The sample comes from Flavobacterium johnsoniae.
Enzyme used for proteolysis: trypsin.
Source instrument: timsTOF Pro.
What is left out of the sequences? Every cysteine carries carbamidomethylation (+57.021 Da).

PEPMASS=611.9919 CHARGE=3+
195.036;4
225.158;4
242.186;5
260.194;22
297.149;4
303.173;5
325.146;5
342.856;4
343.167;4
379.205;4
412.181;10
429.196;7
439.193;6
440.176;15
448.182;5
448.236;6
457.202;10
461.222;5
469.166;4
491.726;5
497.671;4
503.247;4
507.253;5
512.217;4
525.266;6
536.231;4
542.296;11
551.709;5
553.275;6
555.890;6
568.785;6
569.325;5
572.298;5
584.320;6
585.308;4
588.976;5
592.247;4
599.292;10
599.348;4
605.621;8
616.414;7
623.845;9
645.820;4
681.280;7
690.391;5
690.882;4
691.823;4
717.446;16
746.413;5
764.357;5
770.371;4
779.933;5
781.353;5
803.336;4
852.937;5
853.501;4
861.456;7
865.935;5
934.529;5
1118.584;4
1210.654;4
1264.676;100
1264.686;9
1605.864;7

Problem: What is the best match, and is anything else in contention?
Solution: IDNNIPSFDTTKLDLK
Confidence: almost certain
Not ruled out: none in contention

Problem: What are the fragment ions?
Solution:
y2-H2O: 242.186
y2: 260.194
b3-H2O: 325.146
b3: 343.167
b4-H2O: 439.193
b4-NH3: 440.176
b4: 457.202
b5-NH3: 553.275
y10(2+): 584.320
y5: 616.414
y11-H2O(2+): 623.845
y6: 717.446
y13(2+): 746.413
y11: 1264.676
y14: 1605.864